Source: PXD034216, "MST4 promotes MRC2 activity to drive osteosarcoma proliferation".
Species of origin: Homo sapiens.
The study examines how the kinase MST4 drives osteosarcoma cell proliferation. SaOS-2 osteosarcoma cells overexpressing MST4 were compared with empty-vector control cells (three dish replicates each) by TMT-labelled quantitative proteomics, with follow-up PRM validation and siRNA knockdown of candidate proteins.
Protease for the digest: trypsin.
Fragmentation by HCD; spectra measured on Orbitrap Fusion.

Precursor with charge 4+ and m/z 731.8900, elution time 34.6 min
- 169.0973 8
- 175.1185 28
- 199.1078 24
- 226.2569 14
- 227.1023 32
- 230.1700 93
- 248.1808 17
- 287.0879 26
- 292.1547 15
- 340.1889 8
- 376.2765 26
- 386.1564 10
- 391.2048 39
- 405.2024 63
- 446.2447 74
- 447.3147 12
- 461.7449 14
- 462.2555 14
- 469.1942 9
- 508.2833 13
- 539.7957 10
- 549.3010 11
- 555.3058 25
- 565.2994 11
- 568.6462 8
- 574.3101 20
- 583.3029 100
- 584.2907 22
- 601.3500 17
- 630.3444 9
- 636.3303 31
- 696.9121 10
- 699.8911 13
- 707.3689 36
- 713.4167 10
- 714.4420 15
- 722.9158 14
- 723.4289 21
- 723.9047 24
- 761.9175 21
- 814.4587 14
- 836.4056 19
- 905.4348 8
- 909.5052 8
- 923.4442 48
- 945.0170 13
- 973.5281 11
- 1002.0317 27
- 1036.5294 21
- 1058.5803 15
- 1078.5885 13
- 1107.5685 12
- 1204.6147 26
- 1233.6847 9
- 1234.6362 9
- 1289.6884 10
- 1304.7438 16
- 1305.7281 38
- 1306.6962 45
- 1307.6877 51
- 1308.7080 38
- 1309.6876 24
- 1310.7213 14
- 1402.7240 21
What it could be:
#1 (tmt)-TDHPEIGEGK(tmt)PTPALSEASSSSIR	0.99
Molecular formula: C119[13C]8H208N32[15N]2O44
Theoretical neutral mass: 2923.5293 Da
Error: +0.6 ppm
Share of listed intensity explained: 60%
Organism: Homo sapiens
Residues whose order the peaks leave open: T1-D2, P4-E5, E8-K10, P11-T12, S20-I23
Ions assigned:
- 175.1185: y1
- 549.3010: y5
- 636.3303: y6
- 707.3689: y7
- 836.4056: y8
- 923.4442: y9
- 1036.5294: y10
- 1107.5685: y11
- 1204.6147: y12
- 1402.7240: y14
- 973.5281: y17++
- 1002.0317: y18++
- 1058.5803: y19++
- 446.2447: b2
- 583.3029: b3
- 292.1547: b3++
- 405.2024: b5++
- 461.7449: b6++
- 761.9175: b10++
- 508.2833: b10+++
- 574.3101: b12+++
- 909.5052: b13++
- 945.0170: b14++
- 630.3444: b14+++
- 905.4348: y9-H2O
- 565.2994: b3-H2O
- 555.3058: a3
- 169.0973: internal PA
- 199.1078: internal PT
- 227.1023: internal PE
- 340.1889: internal PEI
- 601.3500: internal GEGK(tmt)
- 230.1700: cleaved tag